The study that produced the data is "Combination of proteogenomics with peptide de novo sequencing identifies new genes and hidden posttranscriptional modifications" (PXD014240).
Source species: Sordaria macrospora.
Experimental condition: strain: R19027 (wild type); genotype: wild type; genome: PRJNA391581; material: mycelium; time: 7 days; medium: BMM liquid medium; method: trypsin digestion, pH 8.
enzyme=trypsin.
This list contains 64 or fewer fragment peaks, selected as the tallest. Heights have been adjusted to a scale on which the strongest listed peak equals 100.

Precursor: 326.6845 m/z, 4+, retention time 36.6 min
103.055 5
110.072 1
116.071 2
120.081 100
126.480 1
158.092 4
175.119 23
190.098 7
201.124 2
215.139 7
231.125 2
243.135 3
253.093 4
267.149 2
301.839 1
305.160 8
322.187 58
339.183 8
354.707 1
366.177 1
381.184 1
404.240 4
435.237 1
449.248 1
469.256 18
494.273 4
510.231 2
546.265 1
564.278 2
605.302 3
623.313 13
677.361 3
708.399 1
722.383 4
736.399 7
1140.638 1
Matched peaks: 120.081 imm F, 322.187 y2, 175.119 y1, 469.256 y3, 623.313 b5, 305.160 y2-NH3, 736.399 b6, 215.139 a2, 253.093 int HD, 158.092 y1-NH3, 494.273 int KHDL, 243.135 b2, 605.302 b5-H2O, 510.231 int EKHD, 708.399 a6, 110.072 imm H, 366.177 int HDL
Top hit: LEKHDLVFFR (prob. 99%)
Chemical formula: C62H94N16O15
Share of listed intensity explained: 84%
Bonds covered: 6 of 9